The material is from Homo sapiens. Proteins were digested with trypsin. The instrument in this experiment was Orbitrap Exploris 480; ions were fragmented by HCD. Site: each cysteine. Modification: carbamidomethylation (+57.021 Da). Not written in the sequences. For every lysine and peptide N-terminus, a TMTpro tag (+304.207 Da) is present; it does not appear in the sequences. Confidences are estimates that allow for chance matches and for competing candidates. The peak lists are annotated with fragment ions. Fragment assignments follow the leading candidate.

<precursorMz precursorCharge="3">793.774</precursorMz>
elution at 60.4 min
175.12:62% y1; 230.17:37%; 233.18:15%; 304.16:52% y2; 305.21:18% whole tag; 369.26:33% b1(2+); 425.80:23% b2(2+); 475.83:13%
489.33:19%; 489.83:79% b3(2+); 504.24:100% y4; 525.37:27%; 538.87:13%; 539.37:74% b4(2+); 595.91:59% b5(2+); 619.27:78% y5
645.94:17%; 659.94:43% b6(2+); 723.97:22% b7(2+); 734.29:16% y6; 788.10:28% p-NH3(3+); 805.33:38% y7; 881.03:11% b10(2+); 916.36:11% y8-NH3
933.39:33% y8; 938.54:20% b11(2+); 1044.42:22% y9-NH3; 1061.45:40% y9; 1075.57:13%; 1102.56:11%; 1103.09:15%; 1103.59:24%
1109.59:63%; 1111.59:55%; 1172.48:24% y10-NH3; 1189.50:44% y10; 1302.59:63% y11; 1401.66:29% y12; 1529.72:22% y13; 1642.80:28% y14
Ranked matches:
1. KIQVLQQQADDAEER - 0.99
Share of listed intensity explained: 77%
Measured neutral mass: 2378.300 Da
Stretches of unproven order: A12-E13